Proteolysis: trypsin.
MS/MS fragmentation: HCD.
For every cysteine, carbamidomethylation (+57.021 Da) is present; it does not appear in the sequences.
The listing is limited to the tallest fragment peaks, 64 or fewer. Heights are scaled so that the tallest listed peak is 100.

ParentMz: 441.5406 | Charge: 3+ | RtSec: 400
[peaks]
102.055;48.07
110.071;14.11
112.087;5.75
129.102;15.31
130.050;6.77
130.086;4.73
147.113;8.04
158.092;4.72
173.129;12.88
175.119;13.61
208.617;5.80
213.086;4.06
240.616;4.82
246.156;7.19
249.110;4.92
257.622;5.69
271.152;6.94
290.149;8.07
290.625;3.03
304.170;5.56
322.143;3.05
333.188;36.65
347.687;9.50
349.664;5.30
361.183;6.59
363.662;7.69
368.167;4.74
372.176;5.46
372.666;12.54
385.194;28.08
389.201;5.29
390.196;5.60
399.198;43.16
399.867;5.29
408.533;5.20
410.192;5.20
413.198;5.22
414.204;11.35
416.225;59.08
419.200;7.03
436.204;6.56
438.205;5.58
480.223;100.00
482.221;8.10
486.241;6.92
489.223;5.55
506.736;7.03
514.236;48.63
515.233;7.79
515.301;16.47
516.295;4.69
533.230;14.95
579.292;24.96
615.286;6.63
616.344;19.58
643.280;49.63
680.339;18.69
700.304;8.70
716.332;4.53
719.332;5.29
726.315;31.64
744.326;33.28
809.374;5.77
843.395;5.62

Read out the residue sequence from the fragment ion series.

For the precursor at m/z 441.5406 in charge state 3+, the neutral mass is 1321.600 Da.

Reading the y ions from the C-terminus, with water plus a proton (19.018) as the start:
y1 175.119: +156.101 = R
y2 246.156: +71.037 = A
y3 333.188: +87.032 = S
y4 480.223: +147.035 = M(+15.99)
y5 579.292: +99.069 = V
y6 680.339: +101.047 = T
y7 809.374: +129.035 = E
Step from the last y ion to MH+: 513.23 = unidentified residues

The b ladder begins at 1.007 (a proton) and is read from the N-terminus:
b2 271.152: +270.145 = possibly N + R (order not shown)
b3 385.194: +114.042 = N
b4 514.236: +129.042 = E
b5 643.280: +129.044 = E
b6 744.326: +101.046 = T
b7 843.395: +99.069 = V

Putting the steps together: [gap 270.145]NEETVM[+15.9949]SAR. This is not a full sequence.

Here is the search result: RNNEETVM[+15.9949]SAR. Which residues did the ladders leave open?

270.145 = RN (calculated 270.144)
The whole peptide comes to 1321.604 Da, against 1321.600 measured.

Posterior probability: 99%
Fragment matches: 102.055 imm E | 112.087 imm R-NH3 | 158.092 y1-NH3 | 175.119 y1 | 208.617 y4-CH4SO++ | 240.616 y4++ | 246.156 y2 | 249.110 b4-NH3++ | 257.622 b4++ | 271.152 b2 | 290.149 y5++ | 322.143 b5++ | 333.188 y3 | 363.662 b6-H2O++ | 368.167 b3-NH3 | 372.666 b6++ | 385.194 b3 | 413.198 b7-H2O++ | 416.225 y4-CH4SO | 480.223 y4 | 486.241 a4 | 514.236 b4 | 579.292 y5 | 615.286 a5 | 616.344 y6-CH4SO | 643.280 b5 | 680.339 y6 | 716.332 a6 | 726.315 b6-H2O | 744.326 b6 | 809.374 y7 | 843.395 b7